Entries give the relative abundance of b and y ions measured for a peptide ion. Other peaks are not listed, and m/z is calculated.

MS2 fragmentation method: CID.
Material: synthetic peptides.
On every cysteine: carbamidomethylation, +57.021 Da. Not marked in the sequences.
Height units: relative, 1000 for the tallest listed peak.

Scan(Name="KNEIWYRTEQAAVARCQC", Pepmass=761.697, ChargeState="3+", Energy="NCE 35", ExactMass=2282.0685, mass=[243.140,243.145,307.107,312.123,336.179,372.188,397.176,467.138,468.213,485.272,495.761,532.242,546.285,596.763,610.807,623.239,647.287,671.351,674.836,694.276,710.354,725.338,745.873,793.344,795.407,806.870,830.926,834.414,864.381,899.909,908.976,935.419,956.451,988.992,990.516,1020.973,1053.021,1063.477,1077.994,1091.563,1192.520,1220.606,1293.567,1348.664,1419.702,1490.739,1589.807,1612.732,1660.844], RelativeIntensity=[10,10,2,2,1,12,5,18,30,17,16,6,6,9,46,49,2,20,31,153,73,97,119,131,102,184,37,12,125,562,47,81,317,27,19,382,114,49,1000,6,6,17,13,4,4,2,1,1,1], annotation=["b4++","b2","y2","y4++","b5++","b3","y6++","y3","y8++","b4","b7++","y9++","b8++","y10++","b9++","y4","y11++","b5","b10++","y5","b11++","y12++","b12++","y6","b13++","y13++","b14++","b6","y7","y14++","b15++","y8","y15++","b16++","b7","y16++","b17++","y9","y17++","b8","y10","b9","y11","b10","b11","b12","b13","y13","b14"])

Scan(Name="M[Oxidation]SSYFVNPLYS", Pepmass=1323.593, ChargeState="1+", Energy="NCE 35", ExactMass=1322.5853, mass=[382.197,479.250,485.170,593.293,632.238,692.361,731.307,839.430,845.350,942.403,1002.493,1055.487,1089.525,1176.557,1218.550], RelativeIntensity=[2,74,9,168,25,19,60,46,269,22,59,278,22,2,1000], annotation=["y3","y4","b4","y5","b5","y6","b6","y7","b7","b8","y8","b9","y9","y10","b10"])

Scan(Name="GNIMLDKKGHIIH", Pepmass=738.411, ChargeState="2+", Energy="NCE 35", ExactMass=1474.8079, mass=[269.161,285.156,382.245,386.705,416.196,416.761,474.275,479.263,519.304,529.280,530.817,547.792,576.325,596.337,604.334,644.307,652.879,660.876,704.420,772.402,832.515,900.497,947.542,957.519,1060.626,1094.578,1191.667,1207.662,1304.751,1320.746], RelativeIntensity=[83,76,29,11,84,38,25,4,101,43,64,36,249,238,73,161,199,1000,190,19,456,153,281,43,157,102,71,375,15,543], annotation=["y2","b3","y3","b7++","b4","y7++","y8++","b9++","y4","b5","y9++","b10++","y5","y10++","b11++","b6","y11++","b12++","y6","b7","y7","b8","y8","b9","y9","b10","y10","b11","y11","b12"])

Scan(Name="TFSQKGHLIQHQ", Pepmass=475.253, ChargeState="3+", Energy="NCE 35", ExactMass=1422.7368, mass=[147.076,249.123,263.143,284.135,319.685,325.169,336.155,388.214,393.698,412.194,416.725,450.240,464.214,480.772,506.782,525.278,544.802,570.812,588.318,592.309,638.362,639.341,649.330,661.852,775.421,786.389,832.442,899.473,960.537,1012.557,1140.616], RelativeIntensity=[28,85,7,30,24,4,14,7,82,39,39,116,37,14,31,92,58,45,1000,12,76,366,20,61,3,22,15,1,2,5,8], annotation=["y1","b2","y4++","y2","y5++","b6++","b3","y6++","b7++","y3","y7++","b8++","b4","y8++","b9++","y4","y9++","b10++","y10++","b5","y5","b11++","b6","y11++","y6","b7","y7","b8","y8","b9","b10"])

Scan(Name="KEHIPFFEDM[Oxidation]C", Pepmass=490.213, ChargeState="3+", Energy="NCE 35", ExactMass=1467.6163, mass=[129.576,179.048,198.106,254.648,258.145,303.174,326.084,376.708,395.204,441.111,450.242,508.288,514.764,570.153,572.277,606.247,645.795,670.768,717.222,752.409,864.290,899.477,961.343,1028.520,1143.547], RelativeIntensity=[1,238,2,10,4,5,43,54,18,50,94,99,86,14,145,21,1000,20,19,9,2,5,2,2,1], annotation=["b2++","y1","b3++","b4++","b2","b5++","y2","b6++","b3","y3","b7++","b4","b8++","y4","b9++","y9++","b10++","y10++","y5","b6","y6","b7","y7","b8","b9"])

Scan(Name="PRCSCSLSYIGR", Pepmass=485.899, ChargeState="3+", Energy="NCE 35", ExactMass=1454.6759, mass=[173.116,175.119,232.140,251.116,254.161,254.648,298.164,331.131,345.224,354.706,374.647,398.222,414.192,431.189,474.705,478.237,501.224,508.288,521.753,556.237,595.320,601.768,612.779,641.289,661.254,708.404,748.286,795.436,861.371,948.403,955.467,1042.499,1111.466], RelativeIntensity=[20,61,81,40,56,56,59,109,321,59,115,35,98,387,306,40,46,408,16,92,1000,21,86,50,59,102,108,79,44,16,1,2,5], annotation=["y3++","y1","y2","b4++","b2","y4++","y5++","b5++","y3","y6++","b6++","y7++","b3","b7++","b8++","y8++","b4","y4","y9++","b9++","y5","y10++","b10++","b11++","b5","y6","b6","y7","b7","b8","y8","y9","b9"])

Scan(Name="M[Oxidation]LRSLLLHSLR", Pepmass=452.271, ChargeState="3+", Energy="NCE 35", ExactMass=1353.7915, mass=[175.119,188.121,209.118,256.651,261.127,288.203,309.176,313.193,365.718,369.735,375.235,417.228,422.260,426.277,469.793,490.789,504.260,512.294,534.305,547.843,590.847,604.385,617.344,625.378,730.428,738.462,843.512,851.546,938.578,980.571,1067.603], RelativeIntensity=[64,8,3,519,10,68,41,208,105,81,778,21,158,33,17,259,35,1000,56,29,36,34,289,273,577,24,440,1,1,2,1], annotation=["y1","y3++","b3++","y4++","b2","y2","b5++","y5++","b6++","y6++","y3","b3","b7++","y7++","y8++","b8++","b4","y4","b9++","y9++","b10++","y10++","b5","y5","b6","y6","b7","y7","y8","b8","b9"])

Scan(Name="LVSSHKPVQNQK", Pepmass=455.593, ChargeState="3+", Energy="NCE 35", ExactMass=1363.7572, mass=[138.089,147.113,213.160,275.171,300.192,308.674,326.692,357.201,375.219,387.224,389.214,421.248,488.782,489.778,517.273,524.283,533.294,545.804,609.833,616.341,626.344,652.378,713.394,749.430,841.489,848.499,978.548,1090.600], RelativeIntensity=[1,4,645,13,61,1,47,452,16,18,33,179,10,463,70,31,373,15,108,29,1000,159,386,1,54,1,3,3], annotation=["y2++","y1","b2","y2","b3","y5++","b6++","y6++","b7++","b4","y3","y7++","b9++","y8++","y4","b5","y9++","b10++","b11++","y5","y11++","b6","y6","b7","y7","b8","y8","b10"])

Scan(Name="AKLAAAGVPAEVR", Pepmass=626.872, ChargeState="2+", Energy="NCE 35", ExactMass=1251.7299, mass=[175.119,200.139,274.187,292.182,313.223,364.208,384.261,390.242,403.230,435.246,455.298,474.267,490.282,526.335,527.306,571.320,583.356,591.354,670.388,682.425,727.410,779.477,798.447,850.515,869.484,940.521,979.557,1053.605,1078.625], RelativeIntensity=[2,61,152,11,105,3,166,3,10,3,234,16,18,457,126,835,107,83,183,532,1000,11,638,13,507,439,208,390,35], annotation=["y1","b2","y2","b7++","b3","y7++","b4","b9++","y3","y9++","b5","y4","b11++","b6","y11++","y5","b7","y12++","y6","b8","y7","b9","y8","b10","y9","y10","b11","y11","b12"])

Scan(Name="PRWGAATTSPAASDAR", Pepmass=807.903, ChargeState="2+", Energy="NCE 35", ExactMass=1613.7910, mass=[246.156,254.161,361.183,438.215,440.240,448.215,464.735,497.262,513.262,519.252,524.257,568.299,584.299,588.286,590.289,639.336,681.326,685.328,687.342,720.847,740.384,759.376,774.374,841.432,875.422,928.464,976.469,1025.516,1047.506,1096.553,1118.544,1167.591,1175.565,1254.623,1361.644,1369.650,1440.687], RelativeIntensity=[264,29,10,1,5,10,4,6,6,8,1,22,6,5,17,22,10,17,83,16,23,32,107,11,49,33,68,3,54,24,26,27,49,14,139,1000,32], annotation=["y2","b2","y3","y9++","b3","y4","b9++","b4","b10++","y5","y11++","b5","b12++","y13++","y6","b6","y14++","b14++","y7","b15++","b7","y15++","y8","b8","y9","b9","y10","b10","y11","b11","y12","b12","y13","b13","y14","b14","b15"])

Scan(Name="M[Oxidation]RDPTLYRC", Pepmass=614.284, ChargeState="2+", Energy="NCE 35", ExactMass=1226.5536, mass=[179.048,304.144,306.152,309.139,335.150,405.202,419.171,498.213,516.224,525.263,540.766,712.345,730.355,809.397,893.419,924.424,1049.520], RelativeIntensity=[13,24,6,6,8,21,659,72,52,145,29,10,59,1000,65,43,10], annotation=["y1","b2","y4++","b5++","y2","y6++","b3","y3","b4","b8++","y8++","y5","b6","y6","b7","y7","b8"])